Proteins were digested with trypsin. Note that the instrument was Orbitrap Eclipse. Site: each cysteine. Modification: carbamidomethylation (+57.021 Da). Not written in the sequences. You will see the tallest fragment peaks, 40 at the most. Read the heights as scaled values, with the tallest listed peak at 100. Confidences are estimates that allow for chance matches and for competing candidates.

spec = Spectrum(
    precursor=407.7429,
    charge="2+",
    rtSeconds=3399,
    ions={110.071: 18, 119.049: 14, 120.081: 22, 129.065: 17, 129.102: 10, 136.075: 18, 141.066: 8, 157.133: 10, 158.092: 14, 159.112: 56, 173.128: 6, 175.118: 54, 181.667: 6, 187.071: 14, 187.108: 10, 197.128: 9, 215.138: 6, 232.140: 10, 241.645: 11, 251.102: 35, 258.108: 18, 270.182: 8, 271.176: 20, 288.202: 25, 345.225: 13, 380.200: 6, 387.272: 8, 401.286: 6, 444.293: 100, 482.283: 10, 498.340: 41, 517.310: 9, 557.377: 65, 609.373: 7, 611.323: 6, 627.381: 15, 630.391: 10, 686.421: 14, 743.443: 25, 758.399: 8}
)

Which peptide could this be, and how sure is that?
* AGELGVLR (high, 99%)

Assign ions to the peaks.
  129.065 b2
  158.092 y1-17
  175.118 y1
  187.071 GE internal
  258.108 b3
  270.182 LGV internal
  271.176 y2-17
  288.202 y2
  387.272 y3
  444.293 y4
  557.377 y5
  686.421 y6
  743.443 y7
Another precursor seems to contribute: NM[+15.9949]TVFEHLGR [z=3] - y2 232.140, y3 345.225, y4 482.283, y5 611.323, y6 758.399